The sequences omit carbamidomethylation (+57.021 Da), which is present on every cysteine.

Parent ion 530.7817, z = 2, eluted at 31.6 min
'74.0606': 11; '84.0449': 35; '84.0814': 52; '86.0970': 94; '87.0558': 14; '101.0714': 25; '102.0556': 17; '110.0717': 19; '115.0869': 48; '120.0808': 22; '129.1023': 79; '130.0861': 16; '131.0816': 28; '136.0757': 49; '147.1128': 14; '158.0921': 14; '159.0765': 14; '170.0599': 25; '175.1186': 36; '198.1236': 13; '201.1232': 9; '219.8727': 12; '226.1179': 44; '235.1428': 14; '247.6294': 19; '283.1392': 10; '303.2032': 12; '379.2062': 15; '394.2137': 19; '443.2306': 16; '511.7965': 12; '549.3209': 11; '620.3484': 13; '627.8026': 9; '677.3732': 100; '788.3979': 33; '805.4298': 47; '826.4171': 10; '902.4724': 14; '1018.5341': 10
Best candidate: SAPQGAGLGFR
Estimated confidence: confident, 99%
Other possibilities: none in contention
Mods: none | Molecular formula: C46H73N15O14 | Calculated monoisotopic mass: 1059.5461 Da | Share of listed intensity explained: 55% | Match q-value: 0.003 | Source protein: Alpha-2-HS-glycoprotein (Ahsg, P24090) | Protein positions: 18-28 | Observed mass: 1059.549 Da | Residues the ladder does not order: S1-A2, G7-L8, G9-F10
Fragment matches: 84.0449 -> immonium Q-NH3, 86.0970 -> immonium L/I, 101.0714 -> immonium Q, 120.0808 -> immonium F, 131.0816 -> a2, 158.0921 -> y1-NH3, 159.0765 -> b2, 175.1186 -> y1, 198.1236 -> int. PQ-CO, 226.1179 -> int. PQ, 283.1392 -> int. PQG, 379.2062 -> y3, 443.2306 -> y9-NH3++, 549.3209 -> y5, 620.3484 -> y6, 677.3732 -> y7, 788.3979 -> y8-NH3, 805.4298 -> y8, 902.4724 -> y9

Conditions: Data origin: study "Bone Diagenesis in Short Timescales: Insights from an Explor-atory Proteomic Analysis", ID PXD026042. Taxonomy: Rattus rattus. Sample conditions: material: limb bone; extract: acid-insoluble guanidine hydrochloride extract. Peptides were generated by digestion with trypsin. The instrument used was Q Exactive HF.